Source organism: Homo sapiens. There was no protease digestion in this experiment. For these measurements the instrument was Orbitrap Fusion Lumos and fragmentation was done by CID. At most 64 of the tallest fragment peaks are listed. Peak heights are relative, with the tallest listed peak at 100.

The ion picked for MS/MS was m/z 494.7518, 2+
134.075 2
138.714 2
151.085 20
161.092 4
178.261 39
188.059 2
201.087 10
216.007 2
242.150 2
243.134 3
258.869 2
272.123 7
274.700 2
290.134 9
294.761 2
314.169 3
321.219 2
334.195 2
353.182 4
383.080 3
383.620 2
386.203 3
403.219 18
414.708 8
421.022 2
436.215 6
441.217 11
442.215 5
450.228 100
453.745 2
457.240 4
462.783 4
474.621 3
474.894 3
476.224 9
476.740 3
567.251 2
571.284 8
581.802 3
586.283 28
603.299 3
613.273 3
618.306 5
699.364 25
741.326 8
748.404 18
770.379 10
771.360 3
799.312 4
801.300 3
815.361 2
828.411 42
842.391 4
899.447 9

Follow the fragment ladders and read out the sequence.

In neutral form, the 2+ precursor at m/z 494.7518 has a mass of 987.489 Da.

y fragments, read from the C-terminus, starting with one water and one proton (19.018):
y2 161.092: +142.074 = maybe A + A
y3 290.134: +129.042 = E
y4 403.219: +113.085 = L/I
y6 603.299: +200.080 = perhaps A + E, or C + P (order unknown)
Final y -> MH+: 385.20 = a stretch that the mass alone does not identify

Series: b; read from: N-terminus; start: a proton (1.007):
b? 386.203: +385.196 = a stretch that the mass alone does not identify
b? 457.240: +71.037 = A
b? 586.283: +129.043 = E
b? 699.364: +113.081 = L/I
b? 828.411: +129.047 = E
b? 899.447: +71.036 = A
From the last b ion up to MH+ less water: 71.04 = A

Combined: {385.196}AELEAA. These steps give only the mass of each gap. Leu and Ile weigh the same, so both are written L.

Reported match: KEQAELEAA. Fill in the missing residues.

385.196 Da is KEQ, whose residues add up to 385.196.
Whole peptide: calculated 987.487 Da, measured 987.489.

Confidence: 0.99
What each peak is: 161.092 = y2 | 201.087 = int AE | 243.134 = int EL | 272.123 = y3-H2O | 290.134 = y3 | 314.169 = int AEL | 386.203 = b3 | 403.219 = y4 | 414.708 = b7++ | 441.217 = b8-H2O++ | 450.228 = b8++ | 457.240 = b4 | 586.283 = b5 | 603.299 = y6 | 699.364 = b6 | 828.411 = b7 | 842.391 = y8-H2O | 899.447 = b8